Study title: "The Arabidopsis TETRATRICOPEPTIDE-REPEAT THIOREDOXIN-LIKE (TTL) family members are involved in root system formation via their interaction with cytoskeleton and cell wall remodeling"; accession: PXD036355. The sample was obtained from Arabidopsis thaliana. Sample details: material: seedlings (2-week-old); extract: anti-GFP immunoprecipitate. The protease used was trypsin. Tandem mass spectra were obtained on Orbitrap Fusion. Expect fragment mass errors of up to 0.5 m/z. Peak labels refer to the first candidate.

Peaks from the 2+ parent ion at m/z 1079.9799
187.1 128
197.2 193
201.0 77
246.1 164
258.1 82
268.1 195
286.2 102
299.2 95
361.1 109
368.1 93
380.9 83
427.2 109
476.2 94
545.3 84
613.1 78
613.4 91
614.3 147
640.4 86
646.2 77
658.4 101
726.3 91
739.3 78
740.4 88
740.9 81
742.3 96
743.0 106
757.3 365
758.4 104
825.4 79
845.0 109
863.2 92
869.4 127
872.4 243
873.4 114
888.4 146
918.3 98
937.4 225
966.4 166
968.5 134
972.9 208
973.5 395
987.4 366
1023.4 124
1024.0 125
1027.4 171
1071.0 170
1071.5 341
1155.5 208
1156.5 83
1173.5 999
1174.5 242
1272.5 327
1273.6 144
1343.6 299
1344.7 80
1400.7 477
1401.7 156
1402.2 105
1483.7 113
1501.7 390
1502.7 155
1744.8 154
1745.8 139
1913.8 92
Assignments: 246.1 = y2+ +VK | 361.1 = y3+ +D | 476.2 = y4+ +D | 613.4 = y5+ +H | 757.3 = y7+ +GS | 872.4 = y8+ +D | 987.4 = y9+ +D | 1173.5 = y10+ +W | 1272.5 = y11+ +V | 1343.6 = y12+ +A | 1400.7 = y13+ +G | 1501.7 = y14+ +T | 1744.8 = y17+ +GGE | 937.4 = y18++ +E | 972.9 = y19++ +A | 1023.4 = y20++ +T | 286.2 = b3+ +LTA | 658.4 = b7+ | 1913.8 = b19+ | 739.3 = y7-H2O+ | 740.4 = y7-NH3+ | 1155.5 = y10-H2O+ | 197.2 = b2-H2O+ | 268.1 = b3-H2O+ | 640.4 = b7-H2O+ | 869.4 = b10-H2O+ | 968.5 = b11-H2O+ | 187.1 = a2+ | 258.1 = a3+ | 1071.0 = p-H2O++ | 758.4 = y7+ M+1 | 873.4 = y8+ M+1 | 1156.5 = y10-H2O+ M+1 | 1174.5 = y10+ M+1 | 1273.6 = y11+ M+1 | 1344.7 = y12+ M+1 | 1401.7 = y13+ M+1 | 1502.7 = y14+ M+1 | 1745.8 = y17+ M+1
Leading candidate: LTAEGGETGAVWDDGSHDDVK
Reliability: firm, 99%
Modifications: none
Chemical formula: C90H135N25O37
Precursor error: +0.1 ppm
Explained intensity: 71%
Taxon: Arabidopsis thaliana
Observed mass: 2157.945 Da